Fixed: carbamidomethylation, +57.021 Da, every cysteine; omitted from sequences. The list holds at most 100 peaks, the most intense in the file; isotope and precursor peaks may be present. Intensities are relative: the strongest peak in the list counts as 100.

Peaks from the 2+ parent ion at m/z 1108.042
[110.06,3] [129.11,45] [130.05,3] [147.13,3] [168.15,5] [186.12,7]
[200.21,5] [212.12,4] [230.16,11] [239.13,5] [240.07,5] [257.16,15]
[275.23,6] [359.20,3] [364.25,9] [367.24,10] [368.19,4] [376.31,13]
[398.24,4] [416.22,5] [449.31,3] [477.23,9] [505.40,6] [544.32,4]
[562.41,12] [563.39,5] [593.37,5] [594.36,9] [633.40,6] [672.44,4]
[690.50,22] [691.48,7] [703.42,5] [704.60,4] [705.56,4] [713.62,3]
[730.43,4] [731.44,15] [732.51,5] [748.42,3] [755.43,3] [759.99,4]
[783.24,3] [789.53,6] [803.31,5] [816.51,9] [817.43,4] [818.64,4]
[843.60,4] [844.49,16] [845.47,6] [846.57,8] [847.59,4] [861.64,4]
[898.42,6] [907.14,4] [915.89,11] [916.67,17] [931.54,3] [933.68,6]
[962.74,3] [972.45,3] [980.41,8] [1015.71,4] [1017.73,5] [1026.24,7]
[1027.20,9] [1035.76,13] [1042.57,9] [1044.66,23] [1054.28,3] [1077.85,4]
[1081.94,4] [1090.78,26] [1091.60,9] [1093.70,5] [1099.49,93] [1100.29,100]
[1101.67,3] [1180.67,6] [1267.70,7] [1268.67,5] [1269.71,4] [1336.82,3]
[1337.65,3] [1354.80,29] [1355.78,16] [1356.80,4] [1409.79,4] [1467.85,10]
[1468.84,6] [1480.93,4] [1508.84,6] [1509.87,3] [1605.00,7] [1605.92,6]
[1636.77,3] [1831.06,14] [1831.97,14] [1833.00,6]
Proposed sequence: QGAKPEHISSSCSGVGAGETKK
Confidence: 0.99
Modified residues: only the fixed ones
Molecular formula: C90H151N29O34S
Intensity explained: 58%
Protein: Uncharacterized protein (TGME49_250820, A0A125YIE5)
Taxon: Toxoplasma gondii
Order taken from the database: Q1-G2, P5-E6
Assigned peaks:
* 110.06 = imm. H
* 129.11 = y1-H2O
* 147.13 = y1
* 168.15 = b2-H2O
* 186.12 = b2
* 239.13 = b3-H2O
* 257.16 = b3
* 275.23 = y2
* 367.24 = b4-H2O
* 376.31 = y3
* 505.40 = y4
* 562.41 = y5
* 563.39 = y5 isotope
* 593.37 = b6-H2O
* 594.36 = b6-NH3
* 633.40 = y6
* 672.44 = y7-H2O
* 690.50 = y7
* 691.48 = y7 isotope
* 730.43 = b7-H2O
* 731.44 = b7-NH3
* 732.51 = b7-NH3 isotope
* 748.42 = b7
* 789.53 = y8
* 843.60 = b8-H2O
* 844.49 = b8-NH3
* 845.47 = b8-NH3 isotope
* 846.57 = y9
* 847.59 = y9 isotope
* 861.64 = b8
* 931.54 = b9-NH3
* 933.68 = y10
* 1015.71 = y20^2
* 1017.73 = b10-H2O
* 1035.76 = b10
* 1093.70 = y11
* 1099.49 = prec-H2O^2
* 1180.67 = y12
* 1267.70 = y13
* 1268.67 = y13 isotope
* 1336.82 = y14-H2O
* 1337.65 = y14-NH3
* 1354.80 = y14
* 1355.78 = y14 isotope
* 1409.79 = b14-NH3
* 1467.85 = y15
* 1468.84 = y15 isotope
* 1508.84 = b15-NH3
* 1509.87 = b15-NH3 isotope
* 1605.00 = y16
* 1605.92 = y16 isotope
* 1636.77 = b17-NH3
* 1831.06 = y18
* 1831.97 = y18 isotope

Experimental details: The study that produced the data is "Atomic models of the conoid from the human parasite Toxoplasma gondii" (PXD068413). Sample origin: Toxoplasma gondii. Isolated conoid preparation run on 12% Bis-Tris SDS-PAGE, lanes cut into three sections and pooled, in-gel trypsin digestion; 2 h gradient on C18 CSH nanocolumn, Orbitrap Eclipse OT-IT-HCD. Digestion of the proteins employed trypsin. Run on Orbitrap Eclipse. The fragment scans are low resolution (about ±0.5 m/z).